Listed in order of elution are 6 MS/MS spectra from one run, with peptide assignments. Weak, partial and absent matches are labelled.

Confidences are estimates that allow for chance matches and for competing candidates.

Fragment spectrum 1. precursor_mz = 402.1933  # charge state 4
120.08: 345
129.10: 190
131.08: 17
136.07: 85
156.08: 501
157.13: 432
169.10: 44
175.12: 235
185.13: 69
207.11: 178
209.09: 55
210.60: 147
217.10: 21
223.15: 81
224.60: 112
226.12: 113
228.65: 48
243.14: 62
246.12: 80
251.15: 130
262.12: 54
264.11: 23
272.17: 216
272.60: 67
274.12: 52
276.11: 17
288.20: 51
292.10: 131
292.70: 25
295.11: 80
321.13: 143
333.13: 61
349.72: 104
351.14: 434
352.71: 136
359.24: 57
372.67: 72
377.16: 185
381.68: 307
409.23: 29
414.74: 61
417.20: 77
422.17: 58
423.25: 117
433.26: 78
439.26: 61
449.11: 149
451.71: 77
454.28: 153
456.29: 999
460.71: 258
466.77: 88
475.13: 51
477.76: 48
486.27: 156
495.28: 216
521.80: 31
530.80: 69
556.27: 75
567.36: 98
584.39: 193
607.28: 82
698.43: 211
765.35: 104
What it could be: {"S[Phospho]HSGPAGSFNKPAIR": "55%", "SHS[Phospho]GPAGSFNKPAIR": "45%"}
Localization is not certain.
From protein: ERBB receptor feedback inhibitor 1 (ERRFI1, Q9UJM3)
Ion assignments for the leading candidate: 175.12 y1, 288.20 y2, 359.24 y3, 456.29 y4, 228.65 y4^2+, 584.39 y5, 292.70 y5^2+, 698.43 y6, 349.72 y6^2+, 423.25 y7^2+, 466.77 y8^2+, 495.28 y9^2+, 530.80 y10^2+, 449.11 b4, 439.26 y4-NH3, 567.36 y5-NH3, 414.74 y7-NH3^2+, 486.27 y9-H2O^2+, 521.80 y10-H2O^2+, 351.14 b4-H3PO4, 224.60 b5-H3PO4^2+, 157.13 internal-AI-CO, 169.10 internal-PA, 185.13 internal-AI, 226.12 internal-GPA, 243.14 internal-NK, 262.12 internal-FN, 120.08 imm(F)

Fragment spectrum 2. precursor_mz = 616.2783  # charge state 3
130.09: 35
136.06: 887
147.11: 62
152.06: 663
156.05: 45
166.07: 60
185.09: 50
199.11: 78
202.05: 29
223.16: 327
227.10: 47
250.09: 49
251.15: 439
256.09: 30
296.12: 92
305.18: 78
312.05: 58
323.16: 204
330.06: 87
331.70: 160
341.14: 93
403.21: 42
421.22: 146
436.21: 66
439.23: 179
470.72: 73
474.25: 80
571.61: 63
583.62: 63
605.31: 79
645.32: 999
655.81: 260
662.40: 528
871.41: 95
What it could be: {"HLSTPSSVS[Phospho]PEPQDSAK": "75%", "HLSTPSS[Phospho]VSPEPQDSAK": "10%", "none of these": "15%"}
Localization is not certain.
From protein: Rho guanine nucleotide exchange factor 12 (ARHGEF12, Q9NZN5)
Ion assignments for the leading candidate: 147.11 y1, 305.18 y3, 645.32 y6, 323.16 y6^2+, 871.41 y8, 436.21 y8^2+, 251.15 b2, 439.23 b4, 130.09 y1-NH3, 470.72 y9-H3PO4^2+, 655.81 y13-H3PO4^2+, 421.22 b4-H2O, 605.31 b6-H2O, 223.16 a2, 583.62 precursor-H3PO4^3+, 185.09 internal-PS, 199.11 internal-TP, 227.10 internal-PE, 341.14 internal-PQD

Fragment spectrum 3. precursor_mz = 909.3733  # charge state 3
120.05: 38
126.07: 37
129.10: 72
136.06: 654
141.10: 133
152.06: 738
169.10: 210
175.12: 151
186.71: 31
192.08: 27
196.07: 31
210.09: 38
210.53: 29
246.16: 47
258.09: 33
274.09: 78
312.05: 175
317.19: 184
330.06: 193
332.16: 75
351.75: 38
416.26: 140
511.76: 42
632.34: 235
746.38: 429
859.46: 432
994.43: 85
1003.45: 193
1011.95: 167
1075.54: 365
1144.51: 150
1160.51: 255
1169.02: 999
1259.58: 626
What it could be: {"GSM[Oxidation]PAYSGNNMDKS[Phospho]DSELNSEVAAR": "55%", "GSM[Oxidation]PAYS[Phospho]GNNMDKSDSELNSEVAAR": "20%", "GSM[Oxidation]PAYSGNNMDKSDS[Phospho]ELNSEVAAR": "15%"}
Localization is not certain.
From protein: Plasma membrane ascorbate-dependent reductase CYBRD1 (CYBRD1, Q53TN4)
Ion assignments for the leading candidate: 175.12 y1, 246.16 y2, 317.19 y3, 416.26 y4, 632.34 y6, 746.38 y7, 859.46 y8, 1075.54 y10, 1259.58 y12-H3PO4, 1003.45 y19-H3PO4^2+, 1169.02 y22-H3PO4^2+, 274.09 b3-H2O, 141.10 internal-PA-CO, 169.10 internal-PA, 332.16 internal-PAY

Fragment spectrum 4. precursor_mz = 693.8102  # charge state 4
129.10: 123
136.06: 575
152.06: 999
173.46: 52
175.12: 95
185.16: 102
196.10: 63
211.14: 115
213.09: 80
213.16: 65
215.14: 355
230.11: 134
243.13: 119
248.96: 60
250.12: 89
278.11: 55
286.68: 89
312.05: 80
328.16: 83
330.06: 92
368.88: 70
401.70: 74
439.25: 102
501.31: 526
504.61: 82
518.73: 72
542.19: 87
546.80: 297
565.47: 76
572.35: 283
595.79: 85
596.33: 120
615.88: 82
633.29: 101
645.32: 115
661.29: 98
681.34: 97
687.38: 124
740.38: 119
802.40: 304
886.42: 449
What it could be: {"IEDS[Phospho]EPHIPLIDDTDAEDDAPTKR": "85%", "none of these": "15%"}
Mods: phosphorylation on S4 | Molecular formula: C113H179N30O49P | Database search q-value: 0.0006 | From protein: Plasma membrane calcium-transporting ATPase 1 (ATP2B1, P20020)
Ion assignments: 175.12 y1, 501.31 y4, 572.35 y5, 286.68 y5^2+, 687.38 y6, 802.40 y7, 401.70 y7^2+, 886.42 y16^2+, 243.13 b2, 215.14 a2

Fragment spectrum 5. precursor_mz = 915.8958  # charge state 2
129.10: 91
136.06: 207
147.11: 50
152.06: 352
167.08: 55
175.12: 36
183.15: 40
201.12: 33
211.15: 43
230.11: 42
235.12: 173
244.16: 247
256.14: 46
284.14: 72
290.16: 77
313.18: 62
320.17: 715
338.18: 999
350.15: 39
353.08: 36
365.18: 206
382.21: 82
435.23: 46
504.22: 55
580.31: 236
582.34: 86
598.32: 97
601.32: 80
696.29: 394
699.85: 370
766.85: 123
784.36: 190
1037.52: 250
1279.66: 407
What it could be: {"SLHPWYGIT[Phospho]PTSS[Phospho]PK": "70%", "SLHPWYGIT[Phospho]PTS[Phospho]SPK": "20%", "SLHPWYGIT[Phospho]PT[Phospho]SSPK": "5%"}
Localization is not certain.
From protein: MICAL-like protein 1 (MICALL1, Q8N3F8)
Ion assignments for the leading candidate: 147.11 y1, 244.16 y2, 696.29 y6, 201.12 b2, 338.18 b3, 435.23 b4, 129.10 y1-H2O, 313.18 y3-H3PO4, 598.32 y6-H3PO4, 766.85 y13-H3PO4^2+, 320.17 b3-H2O, 1037.52 b9-H3PO4, 235.12 internal-HP, 256.14 internal-PW-CO, 284.14 internal-PW, 350.15 internal-WY

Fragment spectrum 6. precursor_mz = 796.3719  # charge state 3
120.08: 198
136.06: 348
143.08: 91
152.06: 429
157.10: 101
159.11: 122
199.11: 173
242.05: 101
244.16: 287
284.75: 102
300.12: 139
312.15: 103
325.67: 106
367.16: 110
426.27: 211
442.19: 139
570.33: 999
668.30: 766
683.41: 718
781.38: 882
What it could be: {"AATSEEPTGFSVDSNLLGSLS[Phospho]PK": "85%", "none of these": "15%"}
Mods: phosphorylation on S21 | Molecular formula: C99H160N25O41P | From protein: Rho guanine nucleotide exchange factor 17 (ARHGEF17, Q96PE2)
Ion assignments: 244.16 y2, 668.30 y6, 781.38 y7, 143.08 b2, 157.10 y3-H3PO4^2+, 426.27 y4-H3PO4, 570.33 y6-H3PO4, 683.41 y7-H3PO4, 442.19 b5-H2O, 199.11 internal-PT, 120.08 imm(F)

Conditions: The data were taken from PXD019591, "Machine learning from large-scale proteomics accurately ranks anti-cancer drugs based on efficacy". The sample material stems from Homo sapiens. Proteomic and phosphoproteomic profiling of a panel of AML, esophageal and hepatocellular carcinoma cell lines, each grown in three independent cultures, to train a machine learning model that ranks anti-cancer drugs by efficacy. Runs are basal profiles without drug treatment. Experimental condition: material: cancer cell line. Proteins were cut into peptides with trypsin. Mass spectrometer: Q Exactive Plus.